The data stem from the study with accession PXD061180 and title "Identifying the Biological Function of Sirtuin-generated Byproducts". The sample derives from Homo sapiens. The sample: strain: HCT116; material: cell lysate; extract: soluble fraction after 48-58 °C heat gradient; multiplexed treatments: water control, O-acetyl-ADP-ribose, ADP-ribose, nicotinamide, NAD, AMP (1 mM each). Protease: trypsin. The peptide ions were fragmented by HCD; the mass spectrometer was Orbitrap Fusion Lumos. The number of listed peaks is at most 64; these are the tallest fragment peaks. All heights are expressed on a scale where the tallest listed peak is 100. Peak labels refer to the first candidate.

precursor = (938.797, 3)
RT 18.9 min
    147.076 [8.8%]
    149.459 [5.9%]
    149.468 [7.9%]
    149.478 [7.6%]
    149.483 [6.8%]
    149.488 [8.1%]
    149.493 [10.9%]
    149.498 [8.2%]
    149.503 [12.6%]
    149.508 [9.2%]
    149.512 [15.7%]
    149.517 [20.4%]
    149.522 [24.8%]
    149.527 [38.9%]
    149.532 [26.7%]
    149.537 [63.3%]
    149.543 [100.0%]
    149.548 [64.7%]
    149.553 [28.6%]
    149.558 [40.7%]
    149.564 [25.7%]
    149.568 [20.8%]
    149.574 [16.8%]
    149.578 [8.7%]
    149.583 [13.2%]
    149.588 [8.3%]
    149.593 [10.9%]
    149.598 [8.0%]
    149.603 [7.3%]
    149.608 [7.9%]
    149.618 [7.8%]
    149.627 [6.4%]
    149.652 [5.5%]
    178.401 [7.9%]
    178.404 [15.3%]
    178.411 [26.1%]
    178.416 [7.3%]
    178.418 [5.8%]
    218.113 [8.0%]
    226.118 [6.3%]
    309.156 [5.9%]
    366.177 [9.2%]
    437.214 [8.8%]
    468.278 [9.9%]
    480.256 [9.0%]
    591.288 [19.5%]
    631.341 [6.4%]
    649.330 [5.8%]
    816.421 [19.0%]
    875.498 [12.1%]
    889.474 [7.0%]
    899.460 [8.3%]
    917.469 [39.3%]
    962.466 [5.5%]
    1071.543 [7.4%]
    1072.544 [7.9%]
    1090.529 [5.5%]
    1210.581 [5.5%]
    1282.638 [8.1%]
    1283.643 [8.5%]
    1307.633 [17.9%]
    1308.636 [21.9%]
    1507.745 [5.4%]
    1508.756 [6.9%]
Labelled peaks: 917.469 (b5) | 1308.636 (y12 13C) | 816.421 (b4) | 1307.633 (y12) | 468.278 (b1) | 147.076 (y1) | 1283.643 (b10 13C) | 899.460 (b5-H2O) | 1282.638 (b10) | 218.113 (y2) | 1072.544 (b7 13C) | 1071.543 (b7) | 889.474 (a5) | 1508.756 (b12 13C) | 631.341 (b2) | 1210.581 (y11) | 1507.745 (b12)
Call: [+304.2071]-YYGQTPGPGGPQPPPTQQGQQQAQ
ID confidence: fairly high
Chemical formula: C117[13C]7H185N33[15N]2O40 | Monoisotopic mass: 2813.3694 Da | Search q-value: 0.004 | Organism: Homo sapiens | Precursor neutral mass: 2813.369 Da